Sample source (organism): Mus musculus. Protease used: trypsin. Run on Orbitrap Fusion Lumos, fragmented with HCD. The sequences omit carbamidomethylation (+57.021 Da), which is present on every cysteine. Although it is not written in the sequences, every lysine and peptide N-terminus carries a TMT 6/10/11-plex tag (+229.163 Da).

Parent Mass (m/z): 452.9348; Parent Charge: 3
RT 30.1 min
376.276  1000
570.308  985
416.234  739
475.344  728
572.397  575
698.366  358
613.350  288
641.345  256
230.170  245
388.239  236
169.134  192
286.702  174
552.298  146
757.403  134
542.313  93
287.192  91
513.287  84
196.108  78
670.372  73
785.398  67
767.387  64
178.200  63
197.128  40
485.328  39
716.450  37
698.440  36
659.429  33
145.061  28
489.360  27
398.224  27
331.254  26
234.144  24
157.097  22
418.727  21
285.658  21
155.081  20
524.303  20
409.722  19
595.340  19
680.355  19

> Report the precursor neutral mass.
1355.783 Da; that is (m/z − 1.00728) times 3.

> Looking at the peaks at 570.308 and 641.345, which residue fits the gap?
The distance between the peaks is 71.037, which fits the residue mass of alanine (A), 71.037.

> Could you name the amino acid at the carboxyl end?
That is lysine (K).

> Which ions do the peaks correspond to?
* 376.28 = y1 +K
* 475.34 = y2 +V
* 572.40 = y3 +P
* 286.70 = y3^2
* 659.43 = y4 +S
* 716.45 = y5 +G
* 287.19 = b1 +G
* 416.23 = b2 +E
* 513.29 = b3 +P
* 570.31 = b4 +G
* 641.35 = b5 +A
* 698.37 = b6 +G
* 785.40 = b7 +S
* 698.44 = y5-H2O
* 398.22 = b2-H2O
* 552.30 = b4-H2O
* 680.36 = b6-H2O
* 767.39 = b7-H2O
* 388.24 = a2
* 542.31 = a4
* 613.35 = a5
* 670.37 = a6
* 757.40 = a7
* 145.06 = GS internal
* 155.08 = PG internal
* 169.13 = PV-CO internal
* 197.13 = PV internal
* 230.17 = tag ion

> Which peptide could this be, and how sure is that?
{"GEPGAGSPVK": "99%"}